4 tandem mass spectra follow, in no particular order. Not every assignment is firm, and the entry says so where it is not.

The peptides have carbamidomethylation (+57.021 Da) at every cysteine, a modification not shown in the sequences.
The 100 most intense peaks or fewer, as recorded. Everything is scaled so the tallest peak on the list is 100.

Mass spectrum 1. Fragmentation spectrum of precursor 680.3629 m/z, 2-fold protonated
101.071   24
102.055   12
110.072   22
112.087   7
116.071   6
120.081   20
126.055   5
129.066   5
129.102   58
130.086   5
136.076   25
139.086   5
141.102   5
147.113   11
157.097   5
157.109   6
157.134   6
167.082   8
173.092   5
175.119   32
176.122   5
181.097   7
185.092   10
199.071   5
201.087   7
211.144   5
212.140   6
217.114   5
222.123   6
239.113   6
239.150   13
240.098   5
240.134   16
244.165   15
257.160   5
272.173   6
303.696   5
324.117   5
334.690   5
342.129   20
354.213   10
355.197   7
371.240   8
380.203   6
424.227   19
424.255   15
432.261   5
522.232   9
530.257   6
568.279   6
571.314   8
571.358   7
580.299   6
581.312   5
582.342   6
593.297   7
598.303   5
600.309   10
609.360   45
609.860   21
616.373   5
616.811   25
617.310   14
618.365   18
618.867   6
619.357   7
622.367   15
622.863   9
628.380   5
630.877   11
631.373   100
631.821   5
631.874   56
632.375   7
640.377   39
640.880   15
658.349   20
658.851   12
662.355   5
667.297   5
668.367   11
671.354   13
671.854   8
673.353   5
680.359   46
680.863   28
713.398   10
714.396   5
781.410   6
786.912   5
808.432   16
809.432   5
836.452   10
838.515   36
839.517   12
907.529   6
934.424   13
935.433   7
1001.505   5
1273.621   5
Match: TPRS[+79.9663]PLSGIPVR
ID confidence: 0.98
Could also be: n/a
Interpreted peaks: y(1) 175.119; y(3) 371.240; y(6) 628.380; y(8) 838.515; y(10)++ 581.312; y(1)-H2O 157.109; y(2)-NH3 257.160; y(3)-NH3 354.213; y(9)-H3PO4 907.529; b(2)-H2O 181.097; b(4)-H3PO4 424.227; parent-H3PO4++ 631.373; parent-H2O++ 671.354; parent++ 680.359; internal PLSG 355.197; Imm-R-NH3 112.087; y(1) isotope 176.122; parent-H3PO4++ isotope 631.874; parent-H3PO4++ 2nd isotope 632.375; parent-H2O++ isotope 671.854; parent++ isotope 680.863; y(8) isotope 839.517

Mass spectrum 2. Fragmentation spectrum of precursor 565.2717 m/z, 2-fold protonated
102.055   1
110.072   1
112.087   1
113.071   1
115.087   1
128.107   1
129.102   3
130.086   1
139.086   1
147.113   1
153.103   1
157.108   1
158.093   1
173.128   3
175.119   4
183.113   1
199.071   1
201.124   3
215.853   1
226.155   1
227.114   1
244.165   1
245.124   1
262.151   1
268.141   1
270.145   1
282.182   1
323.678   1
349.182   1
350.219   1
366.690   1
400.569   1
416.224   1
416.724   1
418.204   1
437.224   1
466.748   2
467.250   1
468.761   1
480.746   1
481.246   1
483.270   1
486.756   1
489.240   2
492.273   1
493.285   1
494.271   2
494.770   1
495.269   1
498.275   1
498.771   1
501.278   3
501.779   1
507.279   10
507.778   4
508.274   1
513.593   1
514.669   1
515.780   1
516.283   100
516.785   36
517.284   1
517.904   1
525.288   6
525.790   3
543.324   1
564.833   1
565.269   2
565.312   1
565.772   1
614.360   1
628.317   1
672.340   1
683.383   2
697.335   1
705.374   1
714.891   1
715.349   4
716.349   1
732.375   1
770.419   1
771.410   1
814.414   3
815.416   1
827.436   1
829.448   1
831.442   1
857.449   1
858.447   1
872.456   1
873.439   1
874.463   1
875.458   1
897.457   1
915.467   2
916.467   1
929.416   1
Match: VTVSRAS[+79.9663]SSR
ID confidence: 0.70
Could also be: VTVS[+79.9663]RASSSR 0.15
Interpreted peaks (best match): y(1) 175.119; y(2) 262.151; y(3) 349.182; y(8) 929.416; b(2) 201.124; b(5) 543.324; b(6) 614.360; y(1)-H2O 157.108; y(1)-NH3 158.093; y(2)-NH3 245.124; y(4)-H3PO4 418.204; y(5)-H3PO4 489.240; y(7)-H3PO4 732.375; y(7)-H3PO4++ 366.690; y(8)-H3PO4 831.442; y(8)-H3PO4++ 416.224; y(9)-H3PO4++ 466.748; b(2)-H2O 183.113; b(3)-H2O 282.182; b(7)-H3PO4 683.383; b(8)-H3PO4 770.419; b(9)-H3PO4 857.449; a(2) 173.128; parent-H3PO4++ 516.283; parent++ 565.269; Imm-R-NH3 112.087; y(8)-H3PO4++ isotope 416.724; y(9)-H3PO4++ isotope 467.250; parent-H3PO4++ isotope 516.785; parent-H3PO4++ 2nd isotope 517.284; parent++ isotope 565.772; b(9)-H3PO4 isotope 858.447

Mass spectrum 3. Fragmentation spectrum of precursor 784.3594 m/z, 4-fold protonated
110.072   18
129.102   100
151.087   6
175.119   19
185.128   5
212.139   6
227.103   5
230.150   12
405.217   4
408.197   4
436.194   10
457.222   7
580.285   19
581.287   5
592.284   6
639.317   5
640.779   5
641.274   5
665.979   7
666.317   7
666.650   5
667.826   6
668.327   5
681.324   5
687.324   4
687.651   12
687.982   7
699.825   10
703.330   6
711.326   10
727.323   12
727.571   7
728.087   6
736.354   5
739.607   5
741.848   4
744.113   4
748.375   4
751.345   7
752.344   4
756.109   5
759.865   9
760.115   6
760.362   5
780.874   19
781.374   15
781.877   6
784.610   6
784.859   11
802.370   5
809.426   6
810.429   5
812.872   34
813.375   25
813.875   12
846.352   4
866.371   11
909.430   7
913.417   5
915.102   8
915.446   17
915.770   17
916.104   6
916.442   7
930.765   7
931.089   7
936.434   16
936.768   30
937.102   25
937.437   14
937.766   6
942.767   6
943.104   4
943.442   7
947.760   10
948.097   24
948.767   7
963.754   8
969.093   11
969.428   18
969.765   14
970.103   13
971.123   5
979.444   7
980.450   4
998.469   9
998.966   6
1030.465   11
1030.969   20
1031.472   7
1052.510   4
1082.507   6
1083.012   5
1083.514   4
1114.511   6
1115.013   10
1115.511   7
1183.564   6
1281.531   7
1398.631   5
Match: KTPEGRAS[+79.9663]PAPGSGHPEGPGAHLDM[+15.9949]NSLDR
ID confidence: 0.90
Could also be: KT[+79.9663]PEGRASPAPGSGHPEGPGAHLDM[+15.9949]NSLDR 0.05
Interpreted peaks (best match): y(1) 175.119; y(6) 751.345; y(7) 866.371; y(8) 979.444; y(13) 1398.631; y(13)++ 699.825; y(15)++ 812.872; y(20)++ 1030.465; y(22)++ 1114.511; y(28)+++ 969.093; y(29)++++ 752.344; b(2) 230.150; y(7)-CH4SO 802.370; y(8)-CH4SO 915.446; y(9)-CH4SO 1052.510; y(13)-CH4SO++ 667.826; y(15)-CH4SO++ 780.874; y(20)-CH4SO++ 998.469; y(22)-CH4SO++ 1082.507; b(2)-H2O 212.139; b(8)-H3PO4 809.426; b(8)-H3PO4++ 405.217; parent-H3PO4++++ 759.865; internal PGSGH 436.194; Imm-H 110.072; y(13)-CH4SO++ isotope 668.327; parent-H3PO4++++ isotope 760.115; parent-H3PO4++++ 2nd isotope 760.362; y(15)-CH4SO++ isotope 781.374; y(15)-CH4SO++ 2nd isotope 781.877; b(8)-H3PO4 isotope 810.429; y(15)++ isotope 813.375; y(15)++ 2nd isotope 813.875; y(8)-CH4SO isotope 916.442; y(28)+++ isotope 969.428; y(28)+++ 2nd isotope 969.765; y(28)+++ 3rd isotope 970.103; y(8) isotope 980.450; y(20)-CH4SO++ isotope 998.966; y(20)++ isotope 1030.969; y(20)++ 2nd isotope 1031.472; y(22)-CH4SO++ isotope 1083.012; y(22)-CH4SO++ 2nd isotope 1083.514; y(22)++ isotope 1115.013; y(22)++ 2nd isotope 1115.511

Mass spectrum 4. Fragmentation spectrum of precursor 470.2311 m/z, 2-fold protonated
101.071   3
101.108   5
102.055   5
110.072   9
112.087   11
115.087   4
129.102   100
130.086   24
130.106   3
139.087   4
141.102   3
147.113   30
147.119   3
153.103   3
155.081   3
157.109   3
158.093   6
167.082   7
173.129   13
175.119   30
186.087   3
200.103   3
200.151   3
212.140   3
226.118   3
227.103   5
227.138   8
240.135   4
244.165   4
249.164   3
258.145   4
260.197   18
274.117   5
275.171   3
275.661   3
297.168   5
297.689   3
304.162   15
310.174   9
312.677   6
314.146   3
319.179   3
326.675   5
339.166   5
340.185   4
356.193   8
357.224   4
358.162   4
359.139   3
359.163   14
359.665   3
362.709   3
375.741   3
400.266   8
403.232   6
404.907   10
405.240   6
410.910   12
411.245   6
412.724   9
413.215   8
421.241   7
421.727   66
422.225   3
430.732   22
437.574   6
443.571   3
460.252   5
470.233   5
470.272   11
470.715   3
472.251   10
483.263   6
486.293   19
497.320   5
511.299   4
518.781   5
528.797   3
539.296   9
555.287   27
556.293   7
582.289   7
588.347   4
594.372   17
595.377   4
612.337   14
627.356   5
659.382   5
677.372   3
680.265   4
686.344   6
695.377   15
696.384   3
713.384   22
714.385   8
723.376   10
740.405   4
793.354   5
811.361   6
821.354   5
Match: KTGS[+79.9663]PEIK
ID confidence: 0.95
Could also be: n/a
Interpreted peaks: y(1) 147.113; y(2) 260.197; y(4) 486.293; y(7) 811.361; b(6) 680.265; b(7) 793.354; y(1)-H2O 129.102; y(1)-NH3 130.086; y(6)-H3PO4 612.337; y(7)-H3PO4 713.384; b(2)-H2O 212.140; b(4)-H3PO4 356.193; b(6)-H3PO4 582.289; b(7)-H3PO4 695.377; a(1) 101.108; parent-H3PO4++ 421.241; parent++ 470.233; internal PEI 340.185; Imm-E 102.055; y(1)-H2O isotope 130.106; b(7)-H3PO4 isotope 696.384; y(7)-H3PO4 isotope 714.385

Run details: Sample species: Homo sapiens. Run on Q Exactive HF.